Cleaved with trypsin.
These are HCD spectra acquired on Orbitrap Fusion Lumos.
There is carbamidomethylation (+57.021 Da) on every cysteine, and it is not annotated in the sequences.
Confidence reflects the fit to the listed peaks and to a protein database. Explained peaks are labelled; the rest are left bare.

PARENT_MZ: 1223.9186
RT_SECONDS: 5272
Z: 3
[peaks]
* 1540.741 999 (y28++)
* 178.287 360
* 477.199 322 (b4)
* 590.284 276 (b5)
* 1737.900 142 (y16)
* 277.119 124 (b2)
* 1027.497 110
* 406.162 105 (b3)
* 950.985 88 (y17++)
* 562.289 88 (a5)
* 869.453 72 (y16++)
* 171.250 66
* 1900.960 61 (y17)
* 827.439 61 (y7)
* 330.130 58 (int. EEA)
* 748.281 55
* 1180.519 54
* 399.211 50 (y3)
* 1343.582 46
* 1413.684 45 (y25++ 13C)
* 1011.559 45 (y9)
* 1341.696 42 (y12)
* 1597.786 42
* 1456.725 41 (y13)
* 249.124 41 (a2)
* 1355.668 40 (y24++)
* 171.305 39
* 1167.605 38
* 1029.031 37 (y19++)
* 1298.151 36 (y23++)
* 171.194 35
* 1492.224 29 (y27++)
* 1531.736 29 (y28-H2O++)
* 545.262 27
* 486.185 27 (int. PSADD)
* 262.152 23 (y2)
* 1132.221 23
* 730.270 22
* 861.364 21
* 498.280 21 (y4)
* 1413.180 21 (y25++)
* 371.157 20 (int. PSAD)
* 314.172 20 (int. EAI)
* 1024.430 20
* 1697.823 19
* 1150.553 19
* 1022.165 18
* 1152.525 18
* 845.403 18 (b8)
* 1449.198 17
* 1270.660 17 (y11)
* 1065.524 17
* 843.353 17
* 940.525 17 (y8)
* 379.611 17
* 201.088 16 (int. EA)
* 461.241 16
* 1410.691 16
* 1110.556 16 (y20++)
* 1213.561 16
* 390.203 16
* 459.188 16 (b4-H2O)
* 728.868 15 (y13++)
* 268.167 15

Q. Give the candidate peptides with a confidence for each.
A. FEEAIPSADDFDLYGVYPAIDACVALSELVHSR - 99%

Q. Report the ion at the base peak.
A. The peak at m/z 1540.741 is the ion y28++, which here means the last 28 residues (PSADDFDLYGVYPAIDACVALSELVHSR), charge 2+.

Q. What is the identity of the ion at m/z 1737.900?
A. You are looking at y16 at m/z 1737.900, which corresponds to the last 16 residues (PAIDACVALSELVHSR), charge 1+.